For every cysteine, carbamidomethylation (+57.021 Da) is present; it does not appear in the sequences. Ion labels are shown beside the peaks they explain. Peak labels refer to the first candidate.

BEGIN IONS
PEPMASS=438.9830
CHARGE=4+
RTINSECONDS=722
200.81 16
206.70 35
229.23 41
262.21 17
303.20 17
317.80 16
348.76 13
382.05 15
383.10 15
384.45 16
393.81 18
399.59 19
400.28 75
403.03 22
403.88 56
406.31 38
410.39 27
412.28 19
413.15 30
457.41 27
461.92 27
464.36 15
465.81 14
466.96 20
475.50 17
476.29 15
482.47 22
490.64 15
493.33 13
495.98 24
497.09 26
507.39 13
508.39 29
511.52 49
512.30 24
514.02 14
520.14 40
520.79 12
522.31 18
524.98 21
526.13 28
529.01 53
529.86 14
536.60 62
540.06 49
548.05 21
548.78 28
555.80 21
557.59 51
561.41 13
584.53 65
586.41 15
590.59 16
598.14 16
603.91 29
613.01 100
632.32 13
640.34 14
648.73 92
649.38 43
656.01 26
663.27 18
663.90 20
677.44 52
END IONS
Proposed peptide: none found

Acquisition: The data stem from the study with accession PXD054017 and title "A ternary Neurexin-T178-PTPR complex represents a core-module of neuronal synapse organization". Species in the dataset: Mus musculus and Rattus norvegicus. The sample: material: brain membrane fraction; treatment: affinity purification with anti-RTN4R; method: Orbitrap Elite, CID top10. Proteins were digested with trypsin. Expect fragment mass errors of up to 0.5 m/z.